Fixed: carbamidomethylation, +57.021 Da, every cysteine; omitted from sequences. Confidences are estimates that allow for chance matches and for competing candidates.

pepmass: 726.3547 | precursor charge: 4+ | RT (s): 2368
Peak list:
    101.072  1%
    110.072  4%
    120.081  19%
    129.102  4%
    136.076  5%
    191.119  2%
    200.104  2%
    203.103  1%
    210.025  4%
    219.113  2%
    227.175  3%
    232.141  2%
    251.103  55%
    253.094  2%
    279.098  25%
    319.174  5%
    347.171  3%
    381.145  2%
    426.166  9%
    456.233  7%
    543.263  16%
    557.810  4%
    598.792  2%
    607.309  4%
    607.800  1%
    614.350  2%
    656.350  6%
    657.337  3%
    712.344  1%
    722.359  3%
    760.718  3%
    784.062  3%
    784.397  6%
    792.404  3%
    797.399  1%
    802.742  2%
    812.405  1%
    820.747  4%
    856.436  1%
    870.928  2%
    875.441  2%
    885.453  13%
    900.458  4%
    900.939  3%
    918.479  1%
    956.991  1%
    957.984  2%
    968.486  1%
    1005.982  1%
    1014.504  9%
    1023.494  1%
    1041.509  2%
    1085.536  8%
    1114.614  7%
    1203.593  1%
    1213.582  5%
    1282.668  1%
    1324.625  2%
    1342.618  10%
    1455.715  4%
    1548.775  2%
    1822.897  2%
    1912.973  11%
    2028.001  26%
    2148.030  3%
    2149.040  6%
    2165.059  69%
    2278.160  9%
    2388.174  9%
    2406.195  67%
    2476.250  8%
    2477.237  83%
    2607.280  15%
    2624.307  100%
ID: DYFAGAIHDLSEKLEQAETQLSHSGR
ID confidence: very high
Chemical formula: C125H192N36O44
Theoretical neutral mass: 2901.3893 Da
Mass error: +0.1 ppm
Bonds covered: 21 of 25
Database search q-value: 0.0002
Protein: Signalosome complex protein (ACA1_074760, L8HEE3)
Ion assignments: 101.072 is immonium Q | 110.072 is immonium H | 120.081 is immonium F | 136.076 is immonium Y | 191.119 is internal FA-CO | 200.104 is internal QA | 219.113 is internal FA | 232.141 is y2 | 251.103 is a2 | 253.094 is internal HD | 279.098 is b2 | 319.174 is y3 | 347.171 is internal FAGA | 426.166 is b3 | 456.233 is y4 | 543.263 is y5 | 598.792 is y11-NH3(2+) | 607.309 is y11(2+) | 656.350 is y6 | 722.359 is y19(3+) | 784.397 is y7 | 792.404 is y14(2+) | 802.742 is y22(3+) | 875.441 is y24(3+) | 885.453 is y8 | 900.458 is y16(2+) | 900.939 is b16-NH3(2+) | 956.991 is y17(2+) | 1005.982 is y18-NH3(2+) | 1014.504 is y9 | 1085.536 is y10 | 1203.593 is y22(2+) | 1213.582 is y11 | 1324.625 is y12-H2O | 1342.618 is y12 | 1455.715 is y13 | 1912.973 is y17 | 2028.001 is y18 | 2148.030 is y19-NH3 | 2149.040 is y19-NH3 M+1 | 2165.059 is y19 | 2278.160 is y20 | 2388.174 is y22-H2O | 2406.195 is y22 | 2477.237 is y23 | 2607.280 is y24-NH3 | 2624.307 is y24

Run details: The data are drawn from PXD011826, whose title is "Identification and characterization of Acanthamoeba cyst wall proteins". In terms of species, the sample is from Acanthamoeba castellanii str. Neff. Sample details: strain: Neff; material: purified mature cyst walls. Digested with trypsin.